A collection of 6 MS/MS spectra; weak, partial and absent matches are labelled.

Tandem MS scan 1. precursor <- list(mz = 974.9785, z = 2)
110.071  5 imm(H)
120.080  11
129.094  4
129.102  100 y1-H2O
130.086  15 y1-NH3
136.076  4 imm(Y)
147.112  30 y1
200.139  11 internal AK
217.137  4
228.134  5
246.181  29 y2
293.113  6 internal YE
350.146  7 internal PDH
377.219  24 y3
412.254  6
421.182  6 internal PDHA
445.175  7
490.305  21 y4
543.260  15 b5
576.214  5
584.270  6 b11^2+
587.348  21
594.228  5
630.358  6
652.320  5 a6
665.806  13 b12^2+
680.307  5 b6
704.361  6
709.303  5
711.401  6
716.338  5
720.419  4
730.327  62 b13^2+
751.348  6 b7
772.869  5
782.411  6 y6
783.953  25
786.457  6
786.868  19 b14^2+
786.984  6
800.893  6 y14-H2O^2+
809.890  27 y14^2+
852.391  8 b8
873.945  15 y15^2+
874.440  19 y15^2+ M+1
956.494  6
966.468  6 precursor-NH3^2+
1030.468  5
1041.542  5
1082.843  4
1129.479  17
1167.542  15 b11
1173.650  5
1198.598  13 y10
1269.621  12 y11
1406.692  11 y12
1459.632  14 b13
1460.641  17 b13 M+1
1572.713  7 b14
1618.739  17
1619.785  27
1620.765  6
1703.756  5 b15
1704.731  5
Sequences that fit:
1. MAKPDHATSEVYEIMVK: 0.99
Backbone bonds with an ion: 12 of 16 | Neutral mass: 1947.942 Da

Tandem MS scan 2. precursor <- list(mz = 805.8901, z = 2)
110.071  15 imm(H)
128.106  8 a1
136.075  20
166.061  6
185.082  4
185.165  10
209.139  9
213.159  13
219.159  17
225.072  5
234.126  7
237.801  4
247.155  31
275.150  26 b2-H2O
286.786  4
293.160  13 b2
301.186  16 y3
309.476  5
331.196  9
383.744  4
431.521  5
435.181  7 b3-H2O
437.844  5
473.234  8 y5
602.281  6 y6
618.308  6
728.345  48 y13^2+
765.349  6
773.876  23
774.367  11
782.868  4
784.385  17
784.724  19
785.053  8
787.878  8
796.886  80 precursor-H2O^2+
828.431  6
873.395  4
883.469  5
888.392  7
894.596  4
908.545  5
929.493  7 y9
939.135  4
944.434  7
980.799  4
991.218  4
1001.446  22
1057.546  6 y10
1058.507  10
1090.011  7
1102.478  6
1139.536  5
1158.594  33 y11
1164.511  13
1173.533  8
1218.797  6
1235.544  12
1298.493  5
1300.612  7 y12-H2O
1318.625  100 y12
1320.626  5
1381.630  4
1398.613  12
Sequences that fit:
1. [+42.0106]-IHC[+57.0215]TQTLLEGDGPK: 0.99
Backbone bonds with an ion: 8 of 13 | Neutral mass: 1609.766 Da

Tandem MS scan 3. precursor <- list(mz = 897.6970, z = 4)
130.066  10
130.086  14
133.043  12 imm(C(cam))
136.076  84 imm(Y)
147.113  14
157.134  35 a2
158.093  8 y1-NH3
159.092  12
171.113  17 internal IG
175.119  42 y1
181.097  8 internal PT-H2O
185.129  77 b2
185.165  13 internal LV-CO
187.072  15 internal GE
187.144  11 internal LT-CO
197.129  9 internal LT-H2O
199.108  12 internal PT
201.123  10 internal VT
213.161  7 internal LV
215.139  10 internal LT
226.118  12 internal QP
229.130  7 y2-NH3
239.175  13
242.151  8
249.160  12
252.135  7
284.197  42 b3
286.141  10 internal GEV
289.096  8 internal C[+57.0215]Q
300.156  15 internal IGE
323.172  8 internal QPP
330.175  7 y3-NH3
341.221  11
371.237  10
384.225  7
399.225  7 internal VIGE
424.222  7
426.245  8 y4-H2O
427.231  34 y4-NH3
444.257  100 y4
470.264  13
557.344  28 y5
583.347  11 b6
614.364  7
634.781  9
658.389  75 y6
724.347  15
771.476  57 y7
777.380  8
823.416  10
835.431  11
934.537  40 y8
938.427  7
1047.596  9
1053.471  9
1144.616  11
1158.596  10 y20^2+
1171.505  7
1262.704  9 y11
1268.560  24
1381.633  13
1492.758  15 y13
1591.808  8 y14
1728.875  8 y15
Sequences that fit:
1. ALVIGEVTSGGC[+57.0215]QPPQ[+0.9840]TYHVDDTNLYLTIPTAR: 0.55
2. ALVIGEVTSGGC[+57.0215]Q[+0.9840]PPQTYHVDDTNLYLTIPTAR: 0.25
3. ALVIGEVTSGGC[+57.0215]QPPQTYHVDDTNLYLTIPTAR selected as M+1: 0.05
Neutral mass: 3586.759 Da

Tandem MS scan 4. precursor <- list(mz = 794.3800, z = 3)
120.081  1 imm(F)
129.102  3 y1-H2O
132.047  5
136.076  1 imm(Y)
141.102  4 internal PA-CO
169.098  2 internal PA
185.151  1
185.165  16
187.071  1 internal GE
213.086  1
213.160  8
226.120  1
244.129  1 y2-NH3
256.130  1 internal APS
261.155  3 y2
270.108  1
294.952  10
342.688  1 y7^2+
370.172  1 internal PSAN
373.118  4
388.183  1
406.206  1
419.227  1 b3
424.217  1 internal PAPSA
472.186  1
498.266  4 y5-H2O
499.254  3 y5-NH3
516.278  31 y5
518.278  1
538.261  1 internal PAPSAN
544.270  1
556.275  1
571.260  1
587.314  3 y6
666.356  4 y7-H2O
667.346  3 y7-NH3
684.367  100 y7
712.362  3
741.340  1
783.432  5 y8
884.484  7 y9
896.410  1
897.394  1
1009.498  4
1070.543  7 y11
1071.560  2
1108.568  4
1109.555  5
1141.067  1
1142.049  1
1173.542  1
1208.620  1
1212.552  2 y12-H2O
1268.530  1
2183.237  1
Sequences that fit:
1. [+43.0058]-VIYDKDQFVC[+57.0215]GETVPAPSANK: 0.90
Backbone bonds with an ion: 8 of 20 | Neutral mass: 2380.118 Da

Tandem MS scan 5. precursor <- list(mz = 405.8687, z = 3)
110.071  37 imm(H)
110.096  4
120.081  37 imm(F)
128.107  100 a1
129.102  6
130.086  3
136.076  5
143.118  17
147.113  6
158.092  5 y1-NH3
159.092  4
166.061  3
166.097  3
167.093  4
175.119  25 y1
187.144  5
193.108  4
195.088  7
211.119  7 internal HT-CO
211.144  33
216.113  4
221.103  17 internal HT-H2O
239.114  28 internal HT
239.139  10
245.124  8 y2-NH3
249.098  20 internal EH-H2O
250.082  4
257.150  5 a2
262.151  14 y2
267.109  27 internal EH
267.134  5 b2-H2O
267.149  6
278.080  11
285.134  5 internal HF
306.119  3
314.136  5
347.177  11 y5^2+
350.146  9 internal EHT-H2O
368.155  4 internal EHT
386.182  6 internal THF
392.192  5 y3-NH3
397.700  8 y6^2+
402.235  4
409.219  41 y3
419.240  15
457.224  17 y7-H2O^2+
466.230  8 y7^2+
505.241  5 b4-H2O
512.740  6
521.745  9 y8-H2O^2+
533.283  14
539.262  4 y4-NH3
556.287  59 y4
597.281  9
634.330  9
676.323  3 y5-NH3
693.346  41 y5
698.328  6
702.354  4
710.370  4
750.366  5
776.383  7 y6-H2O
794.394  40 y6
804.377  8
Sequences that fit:
1. [+42.0106]-LEHTHFFSR: 0.99
Backbone bonds with an ion: 7 of 8 | Neutral mass: 1214.584 Da

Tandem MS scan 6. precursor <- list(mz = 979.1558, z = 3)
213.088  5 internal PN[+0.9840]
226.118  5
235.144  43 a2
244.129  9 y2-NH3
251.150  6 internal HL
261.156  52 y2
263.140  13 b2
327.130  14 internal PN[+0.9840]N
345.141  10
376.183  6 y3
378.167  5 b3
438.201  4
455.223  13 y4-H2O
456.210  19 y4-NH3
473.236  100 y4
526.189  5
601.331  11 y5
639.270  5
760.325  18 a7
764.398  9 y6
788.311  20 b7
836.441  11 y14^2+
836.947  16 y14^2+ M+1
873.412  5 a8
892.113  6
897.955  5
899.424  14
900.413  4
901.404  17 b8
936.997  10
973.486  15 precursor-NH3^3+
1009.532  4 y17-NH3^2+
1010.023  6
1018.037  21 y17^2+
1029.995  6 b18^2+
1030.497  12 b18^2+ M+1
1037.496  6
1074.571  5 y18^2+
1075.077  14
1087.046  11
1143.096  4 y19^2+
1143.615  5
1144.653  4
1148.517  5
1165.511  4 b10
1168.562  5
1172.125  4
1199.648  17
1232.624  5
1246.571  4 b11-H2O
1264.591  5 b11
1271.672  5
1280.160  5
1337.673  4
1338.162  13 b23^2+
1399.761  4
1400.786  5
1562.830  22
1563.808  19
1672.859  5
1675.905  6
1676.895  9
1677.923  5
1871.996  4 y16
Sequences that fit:
1. YVDSEGHLYTVPIREQGNIYKPN[+0.9840]NK: 0.98
Backbone bonds with an ion: 14 of 24 | Neutral mass: 2934.446 Da

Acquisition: Taxon: Homo sapiens. Enzymatic digestion was performed using trypsin. The data were collected using HCD fragmentation.